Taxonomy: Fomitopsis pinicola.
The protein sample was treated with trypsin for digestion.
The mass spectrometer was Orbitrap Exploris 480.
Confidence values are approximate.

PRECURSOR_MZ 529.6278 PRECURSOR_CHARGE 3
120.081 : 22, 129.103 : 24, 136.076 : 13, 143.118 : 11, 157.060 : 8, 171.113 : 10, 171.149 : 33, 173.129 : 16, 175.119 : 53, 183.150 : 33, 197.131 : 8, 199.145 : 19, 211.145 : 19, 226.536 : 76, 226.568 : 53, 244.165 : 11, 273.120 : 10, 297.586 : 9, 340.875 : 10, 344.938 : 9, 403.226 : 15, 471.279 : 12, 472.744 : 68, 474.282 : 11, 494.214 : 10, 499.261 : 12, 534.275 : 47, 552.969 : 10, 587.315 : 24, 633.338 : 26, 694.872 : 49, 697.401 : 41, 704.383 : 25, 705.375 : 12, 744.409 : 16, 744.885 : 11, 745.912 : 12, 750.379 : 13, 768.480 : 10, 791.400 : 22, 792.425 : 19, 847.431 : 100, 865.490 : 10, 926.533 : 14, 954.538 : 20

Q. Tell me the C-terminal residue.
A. Arginine, written R.

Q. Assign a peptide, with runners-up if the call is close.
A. VVVRENVSAVMIDR - secure, 99%

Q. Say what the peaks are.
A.
171.149 → a2+
175.119 → y1+
199.145 → b2+
273.120 → y2-NH3+
403.226 → y3+
499.261 → internal VREN
534.275 → y4+
633.338 → y5+
694.872 → y12++
697.401 → b6+
704.383 → y6+
744.409 → y13++
791.400 → y7+
865.490 → b8-H2O+
954.538 → b9+

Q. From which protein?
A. Glutamate decarboxylase (FOMPIDRAFT_1056929, S8ESI2, Fomitopsis schrenkii), residues 468 to 481.

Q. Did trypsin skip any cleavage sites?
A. The peptide has 1, after R4.